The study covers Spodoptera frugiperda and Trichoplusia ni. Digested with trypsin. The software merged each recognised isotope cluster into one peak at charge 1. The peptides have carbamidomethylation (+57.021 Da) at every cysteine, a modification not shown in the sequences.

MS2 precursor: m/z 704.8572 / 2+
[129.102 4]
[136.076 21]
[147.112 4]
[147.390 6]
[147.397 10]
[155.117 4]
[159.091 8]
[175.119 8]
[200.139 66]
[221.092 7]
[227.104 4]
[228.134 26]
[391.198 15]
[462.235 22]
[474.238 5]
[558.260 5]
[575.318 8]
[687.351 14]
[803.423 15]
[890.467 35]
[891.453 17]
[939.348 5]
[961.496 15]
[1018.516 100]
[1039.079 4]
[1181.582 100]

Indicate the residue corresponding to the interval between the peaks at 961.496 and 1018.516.
The spacing comes out at 57.020. That corresponds to glycine (G), residue mass 57.021.

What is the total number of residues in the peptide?
It has 13 residues.

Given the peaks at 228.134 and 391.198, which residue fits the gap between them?
Spacing 163.064 -> tyrosine (Y), residue mass 163.063.

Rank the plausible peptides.
NLYGASVEATVER - high, 99%

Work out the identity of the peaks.
imm. Y 136.076, y1 175.119, a2 200.139, YG internal 221.092, b2 228.134, b3 391.198, y5 575.318, b7-H2O 687.351, y7 803.423, y8 890.467, y9 961.496, y10 1018.516, y11 1181.582

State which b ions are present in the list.
b2 and b3.

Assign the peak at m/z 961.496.
The ion y9 gives the peak at m/z 961.496; it corresponds to the last 9 residues (ASVEATVER), charge 1+.

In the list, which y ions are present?
y1, y5, y7, y8, y9, y10 and y11.